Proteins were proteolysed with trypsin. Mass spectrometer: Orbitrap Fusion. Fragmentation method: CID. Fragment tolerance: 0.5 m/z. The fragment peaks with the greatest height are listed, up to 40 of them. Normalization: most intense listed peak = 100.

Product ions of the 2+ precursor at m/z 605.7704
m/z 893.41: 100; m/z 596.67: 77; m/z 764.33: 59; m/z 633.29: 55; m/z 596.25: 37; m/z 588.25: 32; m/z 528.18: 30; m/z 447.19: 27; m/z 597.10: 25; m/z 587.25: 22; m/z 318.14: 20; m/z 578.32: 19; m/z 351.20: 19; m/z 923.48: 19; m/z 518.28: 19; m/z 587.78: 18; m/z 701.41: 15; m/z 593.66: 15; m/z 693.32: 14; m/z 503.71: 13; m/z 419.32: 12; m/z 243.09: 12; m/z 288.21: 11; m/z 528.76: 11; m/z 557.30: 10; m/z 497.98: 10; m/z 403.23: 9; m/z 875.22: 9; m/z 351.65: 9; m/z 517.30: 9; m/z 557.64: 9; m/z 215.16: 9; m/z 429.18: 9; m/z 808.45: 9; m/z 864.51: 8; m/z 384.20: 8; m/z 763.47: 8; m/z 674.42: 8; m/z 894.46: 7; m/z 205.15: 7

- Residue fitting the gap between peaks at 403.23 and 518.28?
  The spacing comes out at 115.05. That corresponds to aspartate (D), residue mass 115.03.

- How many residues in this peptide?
  Peptide length = 10 residues.

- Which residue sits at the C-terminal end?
  That is lysine (K).

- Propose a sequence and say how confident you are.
  #1 FGIEMDDQQK [almost certain]

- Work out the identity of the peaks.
  b2	205.15
b3	318.14
y3	403.23
a4	419.32
b4-H2O	429.18
b4	447.19
y8++	503.71
y4	518.28
b5	578.32
precursor-H2O++	596.67
y5	633.29
b6	693.32
y6	764.33
b7	808.45
y7	893.41
y7 isotope	894.46

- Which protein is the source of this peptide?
  Glutathione transferase (AB1Y20_008633, A0AB34IUG0), residues 129 to 138.

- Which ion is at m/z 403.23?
  What appears at m/z 403.23 is y3, namely the last 3 residues (QQK), charge 1+.

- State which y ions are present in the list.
  y3, y4, y5, y6, y7 and y8.